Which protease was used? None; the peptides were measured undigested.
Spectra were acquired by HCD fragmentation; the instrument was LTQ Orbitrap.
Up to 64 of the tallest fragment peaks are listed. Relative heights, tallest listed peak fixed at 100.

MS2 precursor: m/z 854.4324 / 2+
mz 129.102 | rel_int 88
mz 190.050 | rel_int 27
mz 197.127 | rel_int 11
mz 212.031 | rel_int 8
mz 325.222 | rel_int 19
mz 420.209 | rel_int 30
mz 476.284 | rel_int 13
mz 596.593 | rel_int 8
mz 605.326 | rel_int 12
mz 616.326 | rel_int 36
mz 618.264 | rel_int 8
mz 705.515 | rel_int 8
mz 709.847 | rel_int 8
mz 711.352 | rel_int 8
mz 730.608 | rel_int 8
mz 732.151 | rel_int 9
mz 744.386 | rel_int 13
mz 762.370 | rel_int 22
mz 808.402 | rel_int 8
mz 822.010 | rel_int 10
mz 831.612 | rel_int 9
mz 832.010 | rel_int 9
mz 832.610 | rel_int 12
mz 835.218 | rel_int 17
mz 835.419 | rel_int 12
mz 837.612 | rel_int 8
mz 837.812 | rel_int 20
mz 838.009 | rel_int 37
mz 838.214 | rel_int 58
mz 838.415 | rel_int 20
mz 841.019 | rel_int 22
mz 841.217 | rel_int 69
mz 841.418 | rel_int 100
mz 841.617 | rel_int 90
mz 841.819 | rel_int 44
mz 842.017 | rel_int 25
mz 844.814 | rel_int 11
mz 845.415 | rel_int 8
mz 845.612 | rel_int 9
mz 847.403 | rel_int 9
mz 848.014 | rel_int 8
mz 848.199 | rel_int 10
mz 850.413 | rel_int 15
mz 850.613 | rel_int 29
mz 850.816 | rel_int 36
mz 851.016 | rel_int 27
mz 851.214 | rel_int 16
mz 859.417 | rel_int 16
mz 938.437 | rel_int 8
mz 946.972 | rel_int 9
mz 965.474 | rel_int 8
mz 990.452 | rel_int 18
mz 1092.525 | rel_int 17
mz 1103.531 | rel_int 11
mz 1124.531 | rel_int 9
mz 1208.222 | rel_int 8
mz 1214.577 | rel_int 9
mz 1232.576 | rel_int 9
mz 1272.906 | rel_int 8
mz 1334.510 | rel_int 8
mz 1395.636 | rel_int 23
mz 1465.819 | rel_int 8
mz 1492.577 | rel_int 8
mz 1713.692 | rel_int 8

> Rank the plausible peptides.
IAKYEIMDGAPVKGES
Reliability: near certain

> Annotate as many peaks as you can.
325.22: internal-PVK
420.21: y4
476.28: b4
605.33: b5
616.33: y6
744.39: y8
762.37: y14^2
845.42: precursor-H2O^2
859.42: y9
990.45: y10
1092.53: b10
1103.53: y11
1214.58: y12-H2O
1232.58: y12
1395.64: y13

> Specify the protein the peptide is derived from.
Vacuolar protein sorting-associated protein 26A (VPS26A, O75436), residues 230 to 245.